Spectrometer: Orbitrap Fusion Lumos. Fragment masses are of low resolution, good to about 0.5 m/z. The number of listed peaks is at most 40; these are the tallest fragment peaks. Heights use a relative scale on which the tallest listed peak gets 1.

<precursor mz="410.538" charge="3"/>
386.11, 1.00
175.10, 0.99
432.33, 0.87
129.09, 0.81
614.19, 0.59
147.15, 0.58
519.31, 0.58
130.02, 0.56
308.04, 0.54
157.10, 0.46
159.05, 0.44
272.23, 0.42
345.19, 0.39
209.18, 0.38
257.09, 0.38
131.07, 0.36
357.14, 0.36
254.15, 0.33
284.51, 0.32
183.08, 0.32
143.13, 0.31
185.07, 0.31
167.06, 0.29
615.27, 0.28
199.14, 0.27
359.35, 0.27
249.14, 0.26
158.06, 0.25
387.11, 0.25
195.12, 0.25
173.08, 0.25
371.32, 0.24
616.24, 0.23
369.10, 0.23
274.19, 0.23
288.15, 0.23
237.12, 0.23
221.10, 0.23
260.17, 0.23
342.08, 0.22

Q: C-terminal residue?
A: Residue: arginine (R).

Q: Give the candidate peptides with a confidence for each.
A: [-17.0265]-QHHLDPSSAVR
Confidence in the match: 99%
Alternative assignments: -

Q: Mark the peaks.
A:
175.10: y1+
274.19: y2+
345.19: y3+
173.08: y3++
432.33: y4+
519.31: y5+
260.17: y5++
249.14: b2+
386.11: b3+
614.19: b5+
157.10: y1-H2O+
369.10: b3-NH3+
221.10: a2+
387.11: b3+ 13C
615.27: b5+ 13C